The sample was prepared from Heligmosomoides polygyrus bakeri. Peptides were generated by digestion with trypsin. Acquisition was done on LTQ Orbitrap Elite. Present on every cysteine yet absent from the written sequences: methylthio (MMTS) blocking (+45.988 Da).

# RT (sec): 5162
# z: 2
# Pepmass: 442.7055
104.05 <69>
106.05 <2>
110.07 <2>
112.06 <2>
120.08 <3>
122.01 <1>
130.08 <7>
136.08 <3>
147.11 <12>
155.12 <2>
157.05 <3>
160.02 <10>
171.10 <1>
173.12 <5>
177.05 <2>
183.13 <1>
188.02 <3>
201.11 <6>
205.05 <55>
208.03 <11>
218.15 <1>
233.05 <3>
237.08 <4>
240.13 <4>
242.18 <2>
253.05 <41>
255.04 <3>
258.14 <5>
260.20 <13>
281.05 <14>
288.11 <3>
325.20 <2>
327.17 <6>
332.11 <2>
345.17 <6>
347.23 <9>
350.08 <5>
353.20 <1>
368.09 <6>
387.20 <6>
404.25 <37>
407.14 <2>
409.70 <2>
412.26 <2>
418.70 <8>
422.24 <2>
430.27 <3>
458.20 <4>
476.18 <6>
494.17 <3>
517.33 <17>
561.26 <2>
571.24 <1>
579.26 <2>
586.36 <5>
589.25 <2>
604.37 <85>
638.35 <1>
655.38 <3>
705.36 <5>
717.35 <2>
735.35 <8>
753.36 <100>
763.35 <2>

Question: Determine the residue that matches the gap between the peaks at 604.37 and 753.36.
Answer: A gap of 148.99 fits cysteine (C) with methylthio (MMTS) blocking, residue mass 149.00.

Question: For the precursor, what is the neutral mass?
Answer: From (m/z − 1.00728) × 2 we get 883.396 Da.

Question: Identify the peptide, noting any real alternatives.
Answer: MCSIGSLK, firm, 99%

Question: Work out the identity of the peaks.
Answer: Imm-M (104.05); y1 (147.11); SIG-H2O internal (240.13); y2-H2O (242.18); a2 (253.05); SIG internal (258.14); y2 (260.20); b2 (281.05); SIGS internal (345.17); y3 (347.23); y4 (404.25); y5 (517.33); y6-H2O (586.36); y6 (604.37); y7-H2O (735.35); y7 (753.36)

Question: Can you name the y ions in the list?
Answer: y1, y2, y3, y4, y5, y6 and y7.

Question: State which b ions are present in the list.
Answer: b2.

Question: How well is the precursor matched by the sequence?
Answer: -0.1 ppm, based on a calculated m/z of 442.7056.

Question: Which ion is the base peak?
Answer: m/z 753.36 represents y7, namely the last 7 residues (CSIGSLK), charge 1+.